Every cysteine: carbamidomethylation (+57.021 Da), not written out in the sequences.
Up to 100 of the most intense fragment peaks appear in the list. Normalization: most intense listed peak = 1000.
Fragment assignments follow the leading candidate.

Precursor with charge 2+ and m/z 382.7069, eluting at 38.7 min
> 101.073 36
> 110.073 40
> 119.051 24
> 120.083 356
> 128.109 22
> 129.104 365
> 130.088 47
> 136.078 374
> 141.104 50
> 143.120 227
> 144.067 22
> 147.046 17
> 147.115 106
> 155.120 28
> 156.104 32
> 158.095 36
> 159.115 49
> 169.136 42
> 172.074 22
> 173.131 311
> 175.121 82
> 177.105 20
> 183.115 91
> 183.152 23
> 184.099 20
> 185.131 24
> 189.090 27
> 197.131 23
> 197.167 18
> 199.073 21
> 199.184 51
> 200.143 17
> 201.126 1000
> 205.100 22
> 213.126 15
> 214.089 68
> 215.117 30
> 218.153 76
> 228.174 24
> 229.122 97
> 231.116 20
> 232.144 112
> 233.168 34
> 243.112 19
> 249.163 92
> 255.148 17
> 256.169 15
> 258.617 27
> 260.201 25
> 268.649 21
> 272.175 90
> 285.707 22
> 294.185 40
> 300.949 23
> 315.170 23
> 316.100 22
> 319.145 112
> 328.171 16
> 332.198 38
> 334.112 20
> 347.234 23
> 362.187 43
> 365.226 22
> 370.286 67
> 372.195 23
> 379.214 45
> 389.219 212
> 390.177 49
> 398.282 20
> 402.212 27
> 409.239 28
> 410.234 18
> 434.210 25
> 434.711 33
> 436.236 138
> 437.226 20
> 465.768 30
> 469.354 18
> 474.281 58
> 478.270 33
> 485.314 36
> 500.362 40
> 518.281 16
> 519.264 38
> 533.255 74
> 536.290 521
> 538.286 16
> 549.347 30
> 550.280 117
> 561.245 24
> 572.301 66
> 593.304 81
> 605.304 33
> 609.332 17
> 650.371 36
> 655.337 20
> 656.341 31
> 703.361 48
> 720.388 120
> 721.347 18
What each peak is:
F immonium: 120.083
y1-H2O: 129.104
y1-NH3: 130.088
y1: 147.115
y2-H2O: 200.143
a2: 201.126
y2: 218.153
b2: 229.122
internal GNA: 243.112
y5^2: 268.649
y3-NH3: 315.170
internal FGN: 319.145
y3: 332.198
y4-NH3: 372.195
y4: 389.219
y5-NH3: 519.264
y5: 536.290
Match: DLFGNAK
Est. probability: 0.98
Molecular formula: C34H53N9O11 | Error: +16.7 ppm | Intensity explained: 44% | Backbone bonds with an ion: 5 of 6 | Species: Carnobacterium divergens | Precursor neutral mass: 763.399 Da | Residues whose order the peaks leave open: D1-L2

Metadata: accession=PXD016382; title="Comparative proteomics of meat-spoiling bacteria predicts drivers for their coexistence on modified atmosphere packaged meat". The sample: material: bacterial cells; medium: meat simulation medium; time: exponential growth phase. The proteins underwent trypsin digestion. Spectra were acquired by HCD fragmentation; the instrument was Q Exactive HF-X.